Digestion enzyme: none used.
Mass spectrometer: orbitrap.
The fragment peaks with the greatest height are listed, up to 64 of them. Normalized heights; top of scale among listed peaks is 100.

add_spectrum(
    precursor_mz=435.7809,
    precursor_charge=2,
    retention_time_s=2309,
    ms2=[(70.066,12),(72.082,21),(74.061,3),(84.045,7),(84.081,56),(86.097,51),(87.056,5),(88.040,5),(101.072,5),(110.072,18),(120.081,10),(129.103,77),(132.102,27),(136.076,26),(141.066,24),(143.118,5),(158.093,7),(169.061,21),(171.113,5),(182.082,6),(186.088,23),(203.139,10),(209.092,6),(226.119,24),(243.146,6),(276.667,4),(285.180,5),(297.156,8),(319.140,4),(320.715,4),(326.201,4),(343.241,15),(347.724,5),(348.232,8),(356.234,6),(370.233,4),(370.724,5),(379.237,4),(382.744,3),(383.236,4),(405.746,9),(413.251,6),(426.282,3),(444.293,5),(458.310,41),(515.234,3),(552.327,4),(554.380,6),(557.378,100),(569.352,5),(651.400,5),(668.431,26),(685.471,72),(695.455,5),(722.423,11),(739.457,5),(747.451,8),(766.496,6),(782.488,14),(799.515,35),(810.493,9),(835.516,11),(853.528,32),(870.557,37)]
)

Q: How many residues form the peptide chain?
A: 8 amino acid residues.

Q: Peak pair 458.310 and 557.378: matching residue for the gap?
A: It works out to 99.068, which fits valine (V) (residue mass 99.068).

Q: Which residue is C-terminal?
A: Leucine or isoleucine (L/I)

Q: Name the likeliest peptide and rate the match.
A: ANKVRVAL
Confidence in the match: 99%

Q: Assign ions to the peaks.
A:
132.102,y1
203.139,y2
458.310,y4
557.378,y5
685.471,y6
343.241,y6^2+
799.515,y7
186.088,b2
413.251,b4
569.352,b5
285.180,b5^2+
739.457,b7
370.233,b7^2+
782.488,y7-NH3
169.061,b2-NH3
297.156,b3-NH3
552.327,b5-NH3
276.667,b5-NH3^2+
651.400,b6-NH3
326.201,b6-NH3^2+
158.093,a2
870.557,prec
143.118,int VA-CO
171.113,int VA
243.146,int NK
426.282,int VRVA
72.082,Imm-V
84.081,Imm-K-NH3
86.097,Imm-L/I
87.056,Imm-N

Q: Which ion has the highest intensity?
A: The ion y5 accounts for m/z 557.378: the last 5 residues (VRVAL), charge 1+.